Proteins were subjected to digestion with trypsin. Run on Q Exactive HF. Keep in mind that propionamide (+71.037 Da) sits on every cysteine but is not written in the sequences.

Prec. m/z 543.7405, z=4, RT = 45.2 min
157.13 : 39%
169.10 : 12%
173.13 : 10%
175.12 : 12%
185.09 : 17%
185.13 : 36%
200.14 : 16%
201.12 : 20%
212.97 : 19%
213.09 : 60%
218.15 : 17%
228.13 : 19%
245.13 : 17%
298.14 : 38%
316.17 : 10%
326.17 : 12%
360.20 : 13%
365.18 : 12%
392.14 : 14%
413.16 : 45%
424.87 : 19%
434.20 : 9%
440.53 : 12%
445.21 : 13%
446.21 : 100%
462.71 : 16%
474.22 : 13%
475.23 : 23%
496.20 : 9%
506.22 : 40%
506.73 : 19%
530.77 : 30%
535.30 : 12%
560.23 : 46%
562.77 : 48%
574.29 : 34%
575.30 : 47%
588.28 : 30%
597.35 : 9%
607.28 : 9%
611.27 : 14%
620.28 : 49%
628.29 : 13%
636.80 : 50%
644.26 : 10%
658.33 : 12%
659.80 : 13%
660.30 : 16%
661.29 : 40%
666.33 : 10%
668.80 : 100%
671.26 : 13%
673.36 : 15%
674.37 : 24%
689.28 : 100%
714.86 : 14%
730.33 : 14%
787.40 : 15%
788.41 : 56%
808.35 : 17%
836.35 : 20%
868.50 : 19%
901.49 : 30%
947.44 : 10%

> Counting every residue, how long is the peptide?
Number of residues: 19.

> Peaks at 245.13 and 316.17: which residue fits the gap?
The match is alanine (A): gap 71.04, residue mass 71.04.

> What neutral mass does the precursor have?
Neutral mass = 4 × (m/z − 1.00728) = 2170.933 Da.

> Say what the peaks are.
- 689.28: b6
- 446.21: y12³⁺
- 668.80: y12²⁺
- 213.09: int. PD
- 636.80: y12-CH4SO²⁺
- 620.28: y11²⁺
- 562.77: y10²⁺
- 560.23: b5
- 413.16: int. PAED
- 506.22: y9²⁺
- 661.29: a6
- 298.14: int. PAE
- 588.28: y11-CH4SO²⁺
- 530.77: y10-CH4SO²⁺
- 201.12: y2-NH3
- 836.35: b7
- 808.35: a7
- 218.15: y2
- 185.09: int. PD-CO
- 245.13: b2
- 200.14: y2-H2O
- 462.71: y8²⁺
- 660.30: y12-NH3²⁺
- 730.33: y6
- 611.27: y11-H2O²⁺
- 392.14: int. DEF
- 671.26: b6-H2O
- 474.22: y9-CH4SO²⁺
- 445.21: b4
- 659.80: y12-H2O²⁺
- 365.18: y3
- 326.17: int. PDL
- 169.10: int. PA
- 947.44: y9-CH4SO
- 316.17: b3
- 666.33: y6-CH4SO
- 434.20: y7²⁺
- 607.28: int. PDLSGH

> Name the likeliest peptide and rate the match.
FPAEDEFPDLSGHNNHM[Oxidation]AK [almost certain, 98%]
Likely interfering peptide: ALLNVVDNAR [z=2] - y1 175.12, b2 185.13, y3 360.20, y4 475.23, y5 574.29, y6 673.36, y7 787.40